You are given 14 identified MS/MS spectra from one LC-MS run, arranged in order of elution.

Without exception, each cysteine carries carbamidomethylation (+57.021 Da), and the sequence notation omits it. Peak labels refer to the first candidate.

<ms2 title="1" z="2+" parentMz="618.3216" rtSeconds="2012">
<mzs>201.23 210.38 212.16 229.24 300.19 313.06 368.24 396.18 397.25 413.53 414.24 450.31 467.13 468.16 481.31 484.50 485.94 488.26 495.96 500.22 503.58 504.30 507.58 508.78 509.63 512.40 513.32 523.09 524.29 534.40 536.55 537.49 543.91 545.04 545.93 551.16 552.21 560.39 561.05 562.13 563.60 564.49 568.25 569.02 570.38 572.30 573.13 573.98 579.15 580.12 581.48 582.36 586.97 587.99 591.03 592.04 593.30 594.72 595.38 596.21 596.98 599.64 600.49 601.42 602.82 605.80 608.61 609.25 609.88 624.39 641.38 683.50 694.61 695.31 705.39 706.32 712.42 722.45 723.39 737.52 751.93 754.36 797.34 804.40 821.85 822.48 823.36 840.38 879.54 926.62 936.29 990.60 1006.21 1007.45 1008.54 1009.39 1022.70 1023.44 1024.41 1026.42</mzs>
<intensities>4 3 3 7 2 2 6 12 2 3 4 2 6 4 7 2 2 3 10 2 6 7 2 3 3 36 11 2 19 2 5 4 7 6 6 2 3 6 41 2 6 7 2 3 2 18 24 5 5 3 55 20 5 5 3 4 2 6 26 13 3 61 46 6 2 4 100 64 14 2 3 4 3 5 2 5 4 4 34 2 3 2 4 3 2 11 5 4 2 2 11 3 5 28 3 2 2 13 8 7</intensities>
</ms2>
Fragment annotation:
y6	524.29
y7 +A	595.38
y8 +Q	723.39
y9 +V	822.48
y11 +AN	1007.45
b2 +VE	229.24
b3 +A	300.19
b4 +N	414.24
b5 +V	513.32
b6 +Q	641.38
b7 +A	712.42
b9 +GA	840.38
b11 +GE	1026.42
y8-H2O	705.39
y8-NH3	706.32
y9-H2O	804.40
b6-NH3	624.39
b7-NH3	695.31
b10-H2O	879.54
a2	201.23
b4-H2O or y4	396.18
precursor-H2O++	609.25
y7 isotope	596.21
Proposed sequence: VEANVQAGAGEGK(+6.02) (prob. 99%)

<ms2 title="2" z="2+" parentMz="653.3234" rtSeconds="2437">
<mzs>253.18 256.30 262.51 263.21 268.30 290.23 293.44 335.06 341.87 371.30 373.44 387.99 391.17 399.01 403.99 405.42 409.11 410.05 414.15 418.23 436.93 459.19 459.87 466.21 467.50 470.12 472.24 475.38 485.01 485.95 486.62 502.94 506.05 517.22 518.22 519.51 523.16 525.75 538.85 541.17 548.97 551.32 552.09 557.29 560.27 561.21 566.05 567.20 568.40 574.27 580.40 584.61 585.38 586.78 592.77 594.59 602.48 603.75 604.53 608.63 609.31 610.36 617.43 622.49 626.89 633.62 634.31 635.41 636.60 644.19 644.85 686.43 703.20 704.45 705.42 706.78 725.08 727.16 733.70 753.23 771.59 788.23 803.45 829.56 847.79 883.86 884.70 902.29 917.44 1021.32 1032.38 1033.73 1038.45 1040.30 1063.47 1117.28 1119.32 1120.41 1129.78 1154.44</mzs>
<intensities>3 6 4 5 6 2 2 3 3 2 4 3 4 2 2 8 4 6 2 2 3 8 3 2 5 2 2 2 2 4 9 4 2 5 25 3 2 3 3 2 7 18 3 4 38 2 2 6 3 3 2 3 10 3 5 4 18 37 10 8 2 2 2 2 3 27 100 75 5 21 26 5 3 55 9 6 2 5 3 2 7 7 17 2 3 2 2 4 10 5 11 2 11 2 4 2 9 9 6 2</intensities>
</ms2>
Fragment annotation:
y2 +DK(+6.02)	268.30
y4 +LH	518.22
y6 +AD	704.45
y7 +V	803.45
y8 +N	917.44
y9 +D	1032.38
y10 +S	1119.32
y10++	560.27
y11++ +S	603.75
b6	602.48
b8 +AD	788.23
b10 +LH	1038.45
y6-H2O	686.43
y10-H2O++	551.32
b6-NH3	585.38
precursor-H2O++	644.19
y6 isotope	705.42
Proposed sequence: VSSDNVADLHDK(+6.02) (prob. 99%)

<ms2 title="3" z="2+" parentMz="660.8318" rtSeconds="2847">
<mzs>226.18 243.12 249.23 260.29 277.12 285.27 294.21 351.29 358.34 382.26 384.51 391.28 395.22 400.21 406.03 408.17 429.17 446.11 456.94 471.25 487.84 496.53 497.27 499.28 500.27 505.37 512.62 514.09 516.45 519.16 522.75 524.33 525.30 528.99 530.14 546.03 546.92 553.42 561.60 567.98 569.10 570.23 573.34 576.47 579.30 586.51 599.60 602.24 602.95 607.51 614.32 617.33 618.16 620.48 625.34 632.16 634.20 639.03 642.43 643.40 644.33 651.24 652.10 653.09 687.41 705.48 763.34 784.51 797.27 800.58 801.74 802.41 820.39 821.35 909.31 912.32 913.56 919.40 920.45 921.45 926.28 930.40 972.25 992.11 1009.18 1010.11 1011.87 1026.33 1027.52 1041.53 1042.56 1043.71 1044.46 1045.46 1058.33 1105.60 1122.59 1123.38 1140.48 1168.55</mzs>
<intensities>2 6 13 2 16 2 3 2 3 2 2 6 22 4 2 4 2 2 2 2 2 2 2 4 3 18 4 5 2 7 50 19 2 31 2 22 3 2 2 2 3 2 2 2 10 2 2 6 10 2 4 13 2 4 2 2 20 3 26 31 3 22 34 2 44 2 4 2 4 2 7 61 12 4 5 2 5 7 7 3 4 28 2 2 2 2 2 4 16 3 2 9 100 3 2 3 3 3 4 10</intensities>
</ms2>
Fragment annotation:
y2 +LR(+6.02)	294.21
y3 +T	395.22
y4 +E	524.33
y5 +Y	687.41
y6 +D	802.41
y7 +Q	930.40
y8 +N	1044.46
y8++	522.75
y9++ +L	579.30
b2 +YL	277.12
b3 +N	391.28
b4 +Q	519.16
b5 +D	634.20
b6 +Y	797.27
b7 +E	926.28
y7-H2O	912.32
b5-NH3	617.33
b7-NH3	909.31
b9-NH3	1123.38
a2	249.23
b8 or y8-NH3	1027.52
precursor-H2O++	652.10
y4 isotope	525.30
b5-NH3 isotope	618.16
y8 isotope	1045.46
Proposed sequence: YLNQDYETLR(+6.02) (prob. 99%)

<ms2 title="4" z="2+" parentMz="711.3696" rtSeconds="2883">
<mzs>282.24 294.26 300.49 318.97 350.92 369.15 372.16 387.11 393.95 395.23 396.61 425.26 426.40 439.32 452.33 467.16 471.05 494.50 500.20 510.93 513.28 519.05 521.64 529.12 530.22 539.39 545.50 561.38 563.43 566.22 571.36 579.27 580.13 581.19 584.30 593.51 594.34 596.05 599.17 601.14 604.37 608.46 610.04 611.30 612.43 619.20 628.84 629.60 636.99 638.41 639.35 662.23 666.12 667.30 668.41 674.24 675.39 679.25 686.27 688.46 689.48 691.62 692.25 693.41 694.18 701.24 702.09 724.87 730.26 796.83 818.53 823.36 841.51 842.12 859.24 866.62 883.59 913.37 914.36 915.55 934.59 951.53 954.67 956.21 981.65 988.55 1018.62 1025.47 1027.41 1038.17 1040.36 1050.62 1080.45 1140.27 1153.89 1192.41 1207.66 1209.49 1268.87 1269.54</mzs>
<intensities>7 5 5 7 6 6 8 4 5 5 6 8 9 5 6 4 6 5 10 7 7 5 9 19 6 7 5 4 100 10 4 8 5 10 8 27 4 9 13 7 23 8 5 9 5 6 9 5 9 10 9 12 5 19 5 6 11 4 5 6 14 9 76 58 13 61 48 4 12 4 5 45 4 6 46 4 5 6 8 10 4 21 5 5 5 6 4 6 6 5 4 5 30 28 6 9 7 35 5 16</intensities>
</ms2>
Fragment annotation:
y2 +EK(+6.02)	282.24
y3 +L	395.23
y5 +PA	563.43
y6 +E	692.25
y7 +M	823.36
y8 +Q	951.53
y9 +E	1080.45
y10 +E	1209.49
b4	471.05
b5 +Q	599.17
b6 +M	730.26
b7 +E	859.24
b9 +PA	1027.41
b10 +L	1140.27
b11 +E	1269.54
y6-H2O	674.24
y6-NH3	675.39
y10-NH3	1192.41
b5-H2O	581.19
Proposed sequence: VIEEQMEPALEK(+6.02) (prob. 99%)

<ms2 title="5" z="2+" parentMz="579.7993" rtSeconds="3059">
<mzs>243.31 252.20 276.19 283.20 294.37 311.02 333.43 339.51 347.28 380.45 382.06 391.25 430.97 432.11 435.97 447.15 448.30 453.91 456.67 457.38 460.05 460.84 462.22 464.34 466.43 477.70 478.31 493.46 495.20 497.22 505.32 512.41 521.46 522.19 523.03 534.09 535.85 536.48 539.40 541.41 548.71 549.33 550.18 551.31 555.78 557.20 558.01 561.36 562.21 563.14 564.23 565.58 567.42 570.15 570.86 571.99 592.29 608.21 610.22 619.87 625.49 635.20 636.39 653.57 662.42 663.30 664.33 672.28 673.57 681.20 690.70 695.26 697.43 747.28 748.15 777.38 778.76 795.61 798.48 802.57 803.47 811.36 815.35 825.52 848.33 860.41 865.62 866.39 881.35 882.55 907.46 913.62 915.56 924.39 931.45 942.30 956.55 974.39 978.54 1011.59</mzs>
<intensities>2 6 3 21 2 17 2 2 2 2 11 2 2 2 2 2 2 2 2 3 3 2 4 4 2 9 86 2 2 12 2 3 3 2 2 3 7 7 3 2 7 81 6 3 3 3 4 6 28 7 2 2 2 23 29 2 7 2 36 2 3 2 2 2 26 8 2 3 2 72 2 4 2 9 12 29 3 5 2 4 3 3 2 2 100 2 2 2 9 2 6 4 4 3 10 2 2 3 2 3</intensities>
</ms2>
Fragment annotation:
y2 +AR(+6.02)	252.20
y4 +PE	478.31
y5 +A	549.33
y6 +L	662.42
y7 +D	777.38
y8 +A	848.33
y9 +Y	1011.59
b2 +FY	311.02
b3 +A	382.06
b4 +D	497.22
b5 +L	610.22
b6 +A	681.20
b8 +PE	907.46
b9 +A	978.54
b5-H2O	592.29
a2	283.20
precursor-H2O++	570.86
y5 isotope	550.18
Proposed sequence: FYADLAPEAR(+6.02) (prob. 99%)

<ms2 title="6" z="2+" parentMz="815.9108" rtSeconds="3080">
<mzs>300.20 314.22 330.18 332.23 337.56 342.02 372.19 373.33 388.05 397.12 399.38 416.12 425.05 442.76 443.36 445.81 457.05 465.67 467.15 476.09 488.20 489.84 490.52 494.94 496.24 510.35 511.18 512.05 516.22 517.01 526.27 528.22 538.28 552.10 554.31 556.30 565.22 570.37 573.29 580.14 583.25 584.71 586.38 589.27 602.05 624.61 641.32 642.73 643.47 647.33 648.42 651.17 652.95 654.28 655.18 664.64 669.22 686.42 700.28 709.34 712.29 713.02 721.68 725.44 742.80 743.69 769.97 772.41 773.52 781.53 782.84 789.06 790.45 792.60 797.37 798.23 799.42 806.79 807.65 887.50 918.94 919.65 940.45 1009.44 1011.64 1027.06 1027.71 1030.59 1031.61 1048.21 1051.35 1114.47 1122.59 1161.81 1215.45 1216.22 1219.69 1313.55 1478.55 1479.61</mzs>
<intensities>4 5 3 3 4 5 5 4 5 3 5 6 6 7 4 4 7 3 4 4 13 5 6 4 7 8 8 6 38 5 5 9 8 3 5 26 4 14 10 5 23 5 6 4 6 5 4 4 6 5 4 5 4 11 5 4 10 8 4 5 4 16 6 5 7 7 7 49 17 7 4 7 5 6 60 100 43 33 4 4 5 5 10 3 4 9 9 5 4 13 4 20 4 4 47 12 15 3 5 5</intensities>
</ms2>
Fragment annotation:
y4	496.24
y5 +S	583.25
y6 +E	712.29
y8 +DL	940.45
y9 +S	1027.71
y10 +S	1114.47
y11 +T	1215.45
b4	416.12
b10	1048.21
b14	1478.55
y5-H2O	565.22
y9-H2O	1009.44
y13-H2O++	713.02
a4	388.05
precursor-H2O++	806.79
b14 isotope	1479.61
Proposed sequence: TSQVTSSDLESTLEK(+6.02) (prob. 99%)

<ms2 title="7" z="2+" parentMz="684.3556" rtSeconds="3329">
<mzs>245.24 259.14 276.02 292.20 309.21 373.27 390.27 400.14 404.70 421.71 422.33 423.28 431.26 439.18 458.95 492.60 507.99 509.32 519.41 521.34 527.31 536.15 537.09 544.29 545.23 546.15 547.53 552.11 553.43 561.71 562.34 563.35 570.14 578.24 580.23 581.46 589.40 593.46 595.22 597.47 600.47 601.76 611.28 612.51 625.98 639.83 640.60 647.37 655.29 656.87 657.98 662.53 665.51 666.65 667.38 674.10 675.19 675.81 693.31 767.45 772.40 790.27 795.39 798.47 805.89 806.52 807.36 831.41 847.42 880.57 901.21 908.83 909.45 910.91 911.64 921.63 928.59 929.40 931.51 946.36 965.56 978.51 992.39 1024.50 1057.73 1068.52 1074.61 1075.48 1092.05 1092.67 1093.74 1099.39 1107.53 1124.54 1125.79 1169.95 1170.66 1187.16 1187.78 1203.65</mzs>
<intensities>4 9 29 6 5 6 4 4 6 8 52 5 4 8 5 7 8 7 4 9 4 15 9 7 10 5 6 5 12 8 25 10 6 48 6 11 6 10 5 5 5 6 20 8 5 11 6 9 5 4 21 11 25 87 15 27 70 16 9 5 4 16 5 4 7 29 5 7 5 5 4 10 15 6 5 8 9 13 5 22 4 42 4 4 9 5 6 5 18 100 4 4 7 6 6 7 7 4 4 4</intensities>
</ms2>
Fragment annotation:
y2 +QR(+6.02)	309.21
y3 +L	422.33
y4 +V	521.34
y5 +G	578.24
y6 +D	693.31
y7 +I	806.52
y9 +GD	978.51
y10 +N	1092.67
b2 +FQ	276.02
b3 +N	390.27
b5 +GD	562.34
b7 +ID	790.27
b8 +G	847.42
b9 +V	946.36
y2-NH3	292.20
y10-H2O	1074.61
y11-NH3	1203.65
b2-NH3	259.14
b5-H2O	544.29
b5-NH3	545.23
b7-H2O	772.40
b9-NH3	929.40
y3 isotope	423.28
b5 isotope	563.35
y7 isotope	807.36
y10 isotope	1093.74
Proposed sequence: FQNGDIDGVLQR(+6.02) (prob. 99%)

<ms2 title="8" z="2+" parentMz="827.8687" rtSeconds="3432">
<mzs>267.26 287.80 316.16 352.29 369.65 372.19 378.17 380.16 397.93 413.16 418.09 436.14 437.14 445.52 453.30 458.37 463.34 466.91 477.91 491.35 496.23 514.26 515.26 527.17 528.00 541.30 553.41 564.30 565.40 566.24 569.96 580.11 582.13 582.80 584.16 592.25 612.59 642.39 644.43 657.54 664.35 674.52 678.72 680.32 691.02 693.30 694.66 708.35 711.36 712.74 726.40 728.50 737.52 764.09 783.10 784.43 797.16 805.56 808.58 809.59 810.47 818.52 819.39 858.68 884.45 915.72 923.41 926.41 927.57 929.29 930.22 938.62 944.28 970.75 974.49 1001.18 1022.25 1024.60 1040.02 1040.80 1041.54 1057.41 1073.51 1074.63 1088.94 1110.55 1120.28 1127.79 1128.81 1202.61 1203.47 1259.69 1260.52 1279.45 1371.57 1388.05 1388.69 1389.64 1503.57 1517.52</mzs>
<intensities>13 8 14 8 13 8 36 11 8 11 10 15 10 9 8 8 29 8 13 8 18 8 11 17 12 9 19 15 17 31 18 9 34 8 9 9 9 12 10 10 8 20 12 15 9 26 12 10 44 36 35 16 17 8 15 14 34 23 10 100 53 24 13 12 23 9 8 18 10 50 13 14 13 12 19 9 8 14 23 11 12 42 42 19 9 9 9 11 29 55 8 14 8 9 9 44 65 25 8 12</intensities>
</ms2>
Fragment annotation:
y3 +WNK(+6.02)	453.30
y4 +E	582.13
y5 +E	711.36
y7 +AF	929.29
y8 +Q	1057.41
y10 +MA	1259.69
y11 +E	1388.69
b4	527.17
b6 +AQ	726.40
b7 +A	797.16
b8 +F	944.28
b9 +E	1073.51
b10 +E	1202.61
y4-H2O	564.30
y5-H2O	693.30
y9-H2O	1110.55
b3-H2O	378.17
b6-H2O	708.35
b8-H2O	926.41
y2 or b2	267.26
b11-NH3 or y11-NH3	1371.57
b8-H2O isotope	927.57
y7 isotope	930.22
b9 isotope	1074.63
b10 isotope	1203.47
y10 isotope	1260.52
y11 isotope	1389.64
Proposed sequence: HEEMAQAFEEWNK(+6.02) (prob. 99%)

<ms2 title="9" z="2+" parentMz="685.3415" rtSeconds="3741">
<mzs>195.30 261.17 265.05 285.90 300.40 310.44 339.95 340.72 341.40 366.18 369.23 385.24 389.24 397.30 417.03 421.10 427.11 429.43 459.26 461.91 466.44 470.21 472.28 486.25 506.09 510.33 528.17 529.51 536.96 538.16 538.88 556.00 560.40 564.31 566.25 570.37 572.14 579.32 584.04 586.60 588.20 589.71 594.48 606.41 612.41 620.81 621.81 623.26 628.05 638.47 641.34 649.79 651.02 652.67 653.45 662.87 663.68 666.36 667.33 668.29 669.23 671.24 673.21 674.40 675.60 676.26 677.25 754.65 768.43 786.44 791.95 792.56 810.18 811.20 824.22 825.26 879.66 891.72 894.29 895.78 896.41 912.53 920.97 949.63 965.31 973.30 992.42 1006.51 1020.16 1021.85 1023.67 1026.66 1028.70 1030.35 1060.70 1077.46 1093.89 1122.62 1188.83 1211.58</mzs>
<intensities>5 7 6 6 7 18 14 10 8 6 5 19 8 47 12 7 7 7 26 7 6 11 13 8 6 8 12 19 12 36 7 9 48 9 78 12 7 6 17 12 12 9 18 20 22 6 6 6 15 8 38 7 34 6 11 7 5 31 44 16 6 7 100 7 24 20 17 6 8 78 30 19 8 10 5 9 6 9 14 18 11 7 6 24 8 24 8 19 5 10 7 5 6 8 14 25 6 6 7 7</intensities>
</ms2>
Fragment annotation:
y3 +SER(+6.02)	397.30
y4 +Y	560.40
y5 +L	673.21
y6 +L	786.44
y7 +Y	949.63
y8 +G	1006.51
y9 +A	1077.46
y10++ +Y	620.81
b4	421.10
b5 +Y	584.04
b8 +LLY	973.30
y6-H2O	768.43
b5-H2O	566.25
a2	265.05
precursor-H2O++	676.26
y5 isotope	674.40
Proposed sequence: EYAGYLLYSER(+6.02) (prob. 99%)

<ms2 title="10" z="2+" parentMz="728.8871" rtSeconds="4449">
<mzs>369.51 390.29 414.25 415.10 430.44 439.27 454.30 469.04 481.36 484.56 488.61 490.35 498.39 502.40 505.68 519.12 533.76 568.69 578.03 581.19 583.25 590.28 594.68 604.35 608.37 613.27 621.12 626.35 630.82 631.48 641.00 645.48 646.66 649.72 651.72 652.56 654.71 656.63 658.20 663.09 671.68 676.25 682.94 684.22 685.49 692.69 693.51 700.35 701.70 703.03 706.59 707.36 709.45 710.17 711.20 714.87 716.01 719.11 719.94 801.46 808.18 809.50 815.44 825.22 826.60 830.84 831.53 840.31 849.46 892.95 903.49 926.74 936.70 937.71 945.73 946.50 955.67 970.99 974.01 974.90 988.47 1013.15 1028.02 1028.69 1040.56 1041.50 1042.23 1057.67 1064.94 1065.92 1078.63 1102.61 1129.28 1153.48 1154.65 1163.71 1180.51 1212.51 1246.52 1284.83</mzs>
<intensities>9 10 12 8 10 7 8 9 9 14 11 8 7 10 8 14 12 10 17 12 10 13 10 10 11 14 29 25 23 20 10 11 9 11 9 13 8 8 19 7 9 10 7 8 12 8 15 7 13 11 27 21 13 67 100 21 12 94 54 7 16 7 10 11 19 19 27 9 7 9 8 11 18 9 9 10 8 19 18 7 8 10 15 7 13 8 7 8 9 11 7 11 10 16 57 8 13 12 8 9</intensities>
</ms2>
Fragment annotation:
y5	631.48
y7 +TV	831.53
y9 +LI	1057.67
y10 +P	1154.65
y10++	578.03
b7	626.35
b9 +TV	826.60
b7-H2O	608.37
b8-H2O	709.45
b9-NH3	809.50
b10-H2O	955.67
Proposed sequence: GASSPLITVFTDDK(+6.02) (prob. 99%)

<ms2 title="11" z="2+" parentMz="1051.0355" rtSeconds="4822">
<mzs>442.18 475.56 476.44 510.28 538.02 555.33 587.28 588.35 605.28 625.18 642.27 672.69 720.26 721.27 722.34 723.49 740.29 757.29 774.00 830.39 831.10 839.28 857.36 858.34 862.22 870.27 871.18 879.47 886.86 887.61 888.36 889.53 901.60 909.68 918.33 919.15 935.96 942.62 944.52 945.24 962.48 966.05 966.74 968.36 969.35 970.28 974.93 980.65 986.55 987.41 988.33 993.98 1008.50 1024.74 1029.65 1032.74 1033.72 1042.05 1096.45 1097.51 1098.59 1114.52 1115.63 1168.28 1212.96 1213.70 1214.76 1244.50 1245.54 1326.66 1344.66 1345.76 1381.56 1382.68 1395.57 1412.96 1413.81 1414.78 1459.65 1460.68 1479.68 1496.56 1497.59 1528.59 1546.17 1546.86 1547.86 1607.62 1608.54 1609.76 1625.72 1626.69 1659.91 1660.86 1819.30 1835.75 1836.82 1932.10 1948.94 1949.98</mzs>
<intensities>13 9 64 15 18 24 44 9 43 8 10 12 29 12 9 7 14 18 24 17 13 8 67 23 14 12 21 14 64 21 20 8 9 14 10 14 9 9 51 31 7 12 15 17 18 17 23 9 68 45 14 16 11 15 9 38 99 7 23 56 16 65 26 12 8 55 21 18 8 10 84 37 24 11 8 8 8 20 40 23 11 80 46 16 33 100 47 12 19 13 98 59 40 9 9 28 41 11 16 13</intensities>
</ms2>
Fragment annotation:
y4	476.44
y5 +E	605.28
y6 +D	720.26
y7 +H	857.36
y8 +E	986.55
y9 +Q	1114.52
y10 +V	1213.70
y11 +M	1344.66
y12 +D	1459.65
y13 +S	1546.86
y13++	774.00
y14 +L	1659.91
y14++	830.39
y15++ +L	886.86
y16++ +D	944.52
y17++ +V	993.98
b4	442.18
b5 +L	555.33
b6 +S	642.27
b7 +D	757.29
b8 +M	888.36
b11 +VQE	1244.50
b12 +H	1381.56
b13 +D	1496.56
b14 +E	1625.72
b16 +PI	1835.75
b17 +L	1948.94
y7-H2O	839.28
y9-H2O	1096.45
y11-H2O	1326.66
b6-NH3	625.18
b7-NH3	740.29
b8-H2O	870.27
b13-NH3	1479.68
b14-H2O	1607.62
b9-H2O or y8-NH3	969.35
b10-H2O or y9-NH3	1097.51
precursor-H2O++	1042.05
y6 isotope	721.27
y7 isotope	858.34
b8 isotope	889.53
y10 isotope	1214.76
b11 isotope	1245.54
y11 isotope	1345.76
b12 isotope	1382.68
y12 isotope	1460.68
b13 isotope	1497.59
y13 isotope	1547.86
b14 isotope	1626.69
y14 isotope	1660.86
b17 isotope	1949.98
Proposed sequence: NVDLLSDMVQEHDEPILK(+6.02) (prob. 99%)

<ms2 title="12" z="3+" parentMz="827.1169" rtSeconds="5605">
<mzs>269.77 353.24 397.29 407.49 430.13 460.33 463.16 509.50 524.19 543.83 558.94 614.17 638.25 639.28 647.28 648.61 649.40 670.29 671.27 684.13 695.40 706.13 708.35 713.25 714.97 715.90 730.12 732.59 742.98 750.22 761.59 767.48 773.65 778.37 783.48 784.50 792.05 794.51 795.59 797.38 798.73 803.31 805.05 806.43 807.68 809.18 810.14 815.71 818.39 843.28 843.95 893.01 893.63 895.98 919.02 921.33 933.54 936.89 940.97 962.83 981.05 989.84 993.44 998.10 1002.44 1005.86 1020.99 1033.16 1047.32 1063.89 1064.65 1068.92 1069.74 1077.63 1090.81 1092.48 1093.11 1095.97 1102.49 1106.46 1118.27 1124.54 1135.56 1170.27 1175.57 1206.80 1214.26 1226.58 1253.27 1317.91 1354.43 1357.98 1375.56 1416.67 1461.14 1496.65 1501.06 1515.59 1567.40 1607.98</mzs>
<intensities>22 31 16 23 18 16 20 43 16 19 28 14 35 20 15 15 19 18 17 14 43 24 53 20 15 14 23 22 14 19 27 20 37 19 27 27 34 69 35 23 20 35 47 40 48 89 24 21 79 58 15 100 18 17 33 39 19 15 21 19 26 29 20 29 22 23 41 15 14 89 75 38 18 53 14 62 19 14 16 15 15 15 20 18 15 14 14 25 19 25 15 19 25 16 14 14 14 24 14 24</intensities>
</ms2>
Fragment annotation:
y3 +GDR(+6.02)	353.24
y5 +GV	509.50
y6 +E	638.25
y7 +G	695.40
y8 +V	794.51
y17	1607.98
y24++	1135.56
b8	815.71
b14	1317.91
b15 +V	1416.67
b18++ +VVA	843.28
b19++ +V	893.01
b20++ +G	921.33
b24++	1092.48
y11 or b23++	1063.89
y8 isotope	795.59
Proposed sequence: LPPLPVTPGMEGAGVVVAVGEGVGDR(+6.02) (prob. 90%)

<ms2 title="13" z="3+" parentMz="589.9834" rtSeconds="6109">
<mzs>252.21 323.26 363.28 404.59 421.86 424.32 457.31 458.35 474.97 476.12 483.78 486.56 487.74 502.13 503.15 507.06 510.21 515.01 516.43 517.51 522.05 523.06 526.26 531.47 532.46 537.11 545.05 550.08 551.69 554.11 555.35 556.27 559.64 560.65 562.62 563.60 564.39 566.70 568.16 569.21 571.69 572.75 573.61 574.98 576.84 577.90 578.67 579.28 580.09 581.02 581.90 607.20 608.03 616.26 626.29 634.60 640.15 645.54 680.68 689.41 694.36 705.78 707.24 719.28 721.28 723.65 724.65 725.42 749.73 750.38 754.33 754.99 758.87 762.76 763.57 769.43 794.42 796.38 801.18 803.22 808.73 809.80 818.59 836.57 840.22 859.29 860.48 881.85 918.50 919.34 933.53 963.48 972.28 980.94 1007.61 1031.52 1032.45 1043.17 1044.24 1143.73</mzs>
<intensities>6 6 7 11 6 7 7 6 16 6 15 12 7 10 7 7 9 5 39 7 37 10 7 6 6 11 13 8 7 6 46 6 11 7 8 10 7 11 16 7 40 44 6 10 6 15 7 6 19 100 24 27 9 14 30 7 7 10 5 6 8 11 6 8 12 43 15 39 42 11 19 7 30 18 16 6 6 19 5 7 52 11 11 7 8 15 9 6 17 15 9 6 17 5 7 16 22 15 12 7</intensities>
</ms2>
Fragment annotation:
y2 +VK(+6.02)	252.21
y3 +A	323.26
y4 +T	424.32
y5 +M	555.35
y6 +A	626.29
y7 +V	725.42
y8 +A	796.38
y11++ +NEL	576.84
b5	616.26
b7 +NE	859.29
b8 +L	972.28
b8++	486.56
b9++ +A	522.05
b10++ +V	571.69
b11++ +A	607.20
b13++ +MT	723.65
b14++ +A	758.87
b15++ +V	808.73
b14-H2O++	749.73
y5 isotope	556.27
b7 isotope	860.48
Proposed sequence: LEEMINELAVAMTAVK(+6.02) (prob. 99%)

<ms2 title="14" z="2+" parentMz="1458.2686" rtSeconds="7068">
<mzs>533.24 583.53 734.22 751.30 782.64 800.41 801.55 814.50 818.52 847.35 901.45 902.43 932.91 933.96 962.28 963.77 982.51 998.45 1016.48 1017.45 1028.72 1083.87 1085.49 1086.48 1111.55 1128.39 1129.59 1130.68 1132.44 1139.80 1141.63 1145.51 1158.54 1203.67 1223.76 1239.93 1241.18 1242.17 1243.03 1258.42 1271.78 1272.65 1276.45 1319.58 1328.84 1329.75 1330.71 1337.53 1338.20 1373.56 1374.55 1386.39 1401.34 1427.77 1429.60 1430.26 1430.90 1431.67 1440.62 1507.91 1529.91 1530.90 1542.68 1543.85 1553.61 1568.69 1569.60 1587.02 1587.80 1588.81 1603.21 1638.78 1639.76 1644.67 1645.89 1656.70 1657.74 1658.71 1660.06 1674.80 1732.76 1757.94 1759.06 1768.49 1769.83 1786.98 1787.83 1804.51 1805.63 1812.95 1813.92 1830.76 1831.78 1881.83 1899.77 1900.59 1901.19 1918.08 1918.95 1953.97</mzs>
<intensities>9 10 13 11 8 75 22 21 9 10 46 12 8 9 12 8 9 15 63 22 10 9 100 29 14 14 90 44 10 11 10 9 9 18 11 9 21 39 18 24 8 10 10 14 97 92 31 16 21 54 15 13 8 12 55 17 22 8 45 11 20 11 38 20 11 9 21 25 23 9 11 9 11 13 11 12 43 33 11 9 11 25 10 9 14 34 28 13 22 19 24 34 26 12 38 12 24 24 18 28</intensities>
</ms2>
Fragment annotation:
y11	1085.49
y15	1429.60
y16 +L	1542.68
y17 +D	1657.74
y23++	1145.51
b11	998.45
b12 +L	1111.55
b13 +F	1258.42
b14 +D	1373.56
b17 +LTS	1674.80
b19 +GV	1830.76
y17-H2O	1639.76
b16-H2O	1569.60
b17-H2O	1656.70
y11 isotope	1086.48
b14 isotope	1374.55
y16 isotope	1543.85
y17 isotope	1658.71
b19 isotope	1831.78
Proposed sequence: LGAPISSGLSDLFDLTSGVGTLSGSYVAPK(+6.02) (prob. 99%)

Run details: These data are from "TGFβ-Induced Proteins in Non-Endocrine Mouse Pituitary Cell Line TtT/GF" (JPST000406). The sample was sourced from Mus musculus. Sample details: strain: TtT/GF; material: cultured cells; silac mix: vehicle (light) and SB431542 TGFβ receptor I inhibitor (heavy); fraction: fraction 3. The protease here was trypsin. Instrument: LTQ Orbitrap. Low-resolution MS/MS; allow 0.5 m/z on fragment masses.